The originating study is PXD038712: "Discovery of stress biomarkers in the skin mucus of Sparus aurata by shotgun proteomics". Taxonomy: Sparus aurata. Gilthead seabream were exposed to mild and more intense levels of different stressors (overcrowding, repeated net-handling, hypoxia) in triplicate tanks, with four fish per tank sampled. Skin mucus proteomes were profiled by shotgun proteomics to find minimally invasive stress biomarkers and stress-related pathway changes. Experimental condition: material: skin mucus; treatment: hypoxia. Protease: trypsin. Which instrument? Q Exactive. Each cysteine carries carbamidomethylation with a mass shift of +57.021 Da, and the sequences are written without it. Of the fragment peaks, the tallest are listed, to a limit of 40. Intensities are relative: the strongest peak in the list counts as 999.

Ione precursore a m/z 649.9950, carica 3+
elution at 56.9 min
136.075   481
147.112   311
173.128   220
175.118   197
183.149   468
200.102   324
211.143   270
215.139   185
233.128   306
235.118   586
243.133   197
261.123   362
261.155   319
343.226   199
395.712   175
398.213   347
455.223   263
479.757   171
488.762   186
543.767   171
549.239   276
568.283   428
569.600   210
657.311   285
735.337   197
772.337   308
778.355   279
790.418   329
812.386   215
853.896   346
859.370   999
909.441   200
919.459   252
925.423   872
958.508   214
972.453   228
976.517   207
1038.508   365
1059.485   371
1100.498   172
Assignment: KLPHAGGEVSLSDMQHNK (0.99)
Monoisotopic mass: 1946.9632 Da; Mass error: -0.0 ppm; Cleavages seen: 10 of 17; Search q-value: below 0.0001; Protein match: Cystatin-B (LOC115570104, A0A671WCN9); Stretches of unproven order: K1-L2, P3-E8, M14-Q15
Assignments: y1 147.112, y2 261.155, b8^2 395.712, y3 398.213, b10-18^2 479.757, b10^2 488.762, int(PHAGGE) 549.239, y16^3 569.600, y5 657.311, y6 772.337, b8 790.418, y16^2 853.896, y7 859.370, b10-18 958.508, y8 972.453, b10 976.517, y9 1059.485